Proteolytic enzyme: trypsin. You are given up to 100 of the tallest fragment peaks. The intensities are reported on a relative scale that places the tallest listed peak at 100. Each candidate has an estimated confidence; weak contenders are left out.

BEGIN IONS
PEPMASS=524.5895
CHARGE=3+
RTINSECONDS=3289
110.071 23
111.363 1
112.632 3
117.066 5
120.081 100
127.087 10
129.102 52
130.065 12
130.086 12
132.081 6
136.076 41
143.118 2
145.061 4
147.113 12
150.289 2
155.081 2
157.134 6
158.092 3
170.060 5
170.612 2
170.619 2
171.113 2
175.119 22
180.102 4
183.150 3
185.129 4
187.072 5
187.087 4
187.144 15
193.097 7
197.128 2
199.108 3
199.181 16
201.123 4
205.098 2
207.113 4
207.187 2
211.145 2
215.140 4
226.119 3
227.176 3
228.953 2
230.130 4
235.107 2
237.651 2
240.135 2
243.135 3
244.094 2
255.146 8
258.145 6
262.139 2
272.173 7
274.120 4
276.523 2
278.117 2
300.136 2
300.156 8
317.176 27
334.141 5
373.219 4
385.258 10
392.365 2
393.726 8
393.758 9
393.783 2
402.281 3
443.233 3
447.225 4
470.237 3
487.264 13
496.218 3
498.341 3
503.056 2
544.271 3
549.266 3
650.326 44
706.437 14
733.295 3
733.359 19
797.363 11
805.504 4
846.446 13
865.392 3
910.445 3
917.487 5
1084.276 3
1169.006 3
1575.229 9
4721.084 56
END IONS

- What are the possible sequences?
  GSFGELALM[Oxidation]YNTPR - very high, 99%

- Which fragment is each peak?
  {"immonium F": 120.081, "y5": 650.326, "immonium Y": 136.076, "y1": 175.119, "y6-CH4SO": 733.359, "y7-CH4SO": 846.446, "y4": 487.264, "y6": 797.363, "y2-NH3": 255.146, "int. GEL": 300.156, "y2": 272.173, "int. FGE": 334.141, "a2": 117.066, "y8-CH4SO": 917.487, "b3-H2O": 274.120, "b2": 145.061, "y3": 373.219, "int. FGEL": 447.225, "y1-NH3": 158.092, "y4-NH3": 470.237, "y7": 910.445}
Probably co-isolated: LIVWDGYTTNKVHAIPLR, charge 4, m/z 524.80; its peaks: b2 227.176, y3 385.258, y4 498.341, y6 706.437, y7 805.504